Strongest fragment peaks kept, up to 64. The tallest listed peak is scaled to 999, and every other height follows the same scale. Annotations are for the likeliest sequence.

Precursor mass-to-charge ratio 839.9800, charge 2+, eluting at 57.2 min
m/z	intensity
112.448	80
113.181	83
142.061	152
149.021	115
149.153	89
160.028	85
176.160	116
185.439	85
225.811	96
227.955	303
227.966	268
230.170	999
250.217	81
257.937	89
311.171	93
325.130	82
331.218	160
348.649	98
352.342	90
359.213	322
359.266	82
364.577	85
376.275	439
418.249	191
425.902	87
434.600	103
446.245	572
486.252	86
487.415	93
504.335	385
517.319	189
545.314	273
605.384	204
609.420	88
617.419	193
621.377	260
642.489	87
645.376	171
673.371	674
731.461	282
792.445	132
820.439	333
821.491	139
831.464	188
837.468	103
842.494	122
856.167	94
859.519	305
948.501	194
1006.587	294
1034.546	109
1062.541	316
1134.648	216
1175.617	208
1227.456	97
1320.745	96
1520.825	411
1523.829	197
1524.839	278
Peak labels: 376.275 -> y1 +K[TMT6plex], 504.335 -> y2 +Q, 617.419 -> y3 +L, 731.461 -> y4 +N, 859.519 -> y5 +Q, 1006.587 -> y6 +F, 1134.648 -> y7 +Q, 1320.745 -> y9 +SV, 359.213 -> b1 +[TMT6plex]-E, 446.245 -> b2 +S, 545.314 -> b3 +V, 673.371 -> b4 +Q, 820.439 -> b5 +F, 948.501 -> b6 +Q, 1062.541 -> b7 +N, 1175.617 -> b8 +L, 842.494 -> y5-NH3, 331.218 -> a1, 418.249 -> a2, 517.319 -> a3, 645.376 -> a4, 792.445 -> a5, 1034.546 -> a7, 831.464 -> precursor-NH3^2+, 230.170 -> cleaved tag
Candidate: [TMT6plex]-ESVQFQNLQK[TMT6plex] (firm)
Mods: a TMT 6/10/11-plex tag on the N-terminus and a TMT 6/10/11-plex tag on K10
Theoretical neutral mass: 1677.9456 Da
Share of listed intensity explained: 62%
Protein: Terribly reduced optic lobes, isoform BD (trol, A0ACD4DAU3)
Location: 244-253
Precursor neutral mass: 1677.945 Da
Order not shown by the fragments: none

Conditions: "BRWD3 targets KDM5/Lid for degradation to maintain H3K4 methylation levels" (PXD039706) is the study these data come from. The sample was taken from Drosophila melanogaster. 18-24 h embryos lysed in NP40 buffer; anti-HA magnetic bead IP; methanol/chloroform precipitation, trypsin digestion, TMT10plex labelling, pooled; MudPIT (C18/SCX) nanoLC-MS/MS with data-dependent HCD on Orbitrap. The sample: material: embryos; time: 18-24 h after egg laying; extract: anti-HA immunoprecipitation; mixed conditions: BRWD3-HA IP and Oregon-R control IP, 3 replicates each. The sample was digested using trypsin. MS/MS on Orbitrap Fusion, fragmentation by HCD.